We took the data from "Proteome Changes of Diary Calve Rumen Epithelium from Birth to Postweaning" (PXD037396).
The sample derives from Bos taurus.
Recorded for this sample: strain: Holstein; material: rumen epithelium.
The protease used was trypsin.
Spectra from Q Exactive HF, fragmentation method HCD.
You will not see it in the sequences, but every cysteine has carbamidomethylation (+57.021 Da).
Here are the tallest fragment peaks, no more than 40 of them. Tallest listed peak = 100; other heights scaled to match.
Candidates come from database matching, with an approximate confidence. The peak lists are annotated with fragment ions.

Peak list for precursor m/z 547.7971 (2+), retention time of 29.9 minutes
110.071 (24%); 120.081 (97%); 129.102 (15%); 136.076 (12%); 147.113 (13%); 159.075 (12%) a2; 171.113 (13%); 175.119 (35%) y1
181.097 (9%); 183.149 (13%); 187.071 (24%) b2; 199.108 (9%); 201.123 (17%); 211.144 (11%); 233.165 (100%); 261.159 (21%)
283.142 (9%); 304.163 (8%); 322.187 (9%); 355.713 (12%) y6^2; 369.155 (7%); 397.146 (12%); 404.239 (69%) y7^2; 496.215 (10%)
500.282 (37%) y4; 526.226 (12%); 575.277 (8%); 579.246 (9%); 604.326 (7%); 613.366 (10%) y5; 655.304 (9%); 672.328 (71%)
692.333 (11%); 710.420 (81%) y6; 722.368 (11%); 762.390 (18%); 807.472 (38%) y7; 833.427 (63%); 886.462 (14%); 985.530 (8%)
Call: GETPPLPLDR (99%)
Mods: none
Intensity explained: 33%
Bonds covered: 6 of 9
Source protein: Polyunsaturated fatty acid lipoxygenase ALOX15 (ALOX15B, F1MXW0)
Measured neutral mass: 1093.580 Da
Stretches of unproven order: G1-E2, P7-D9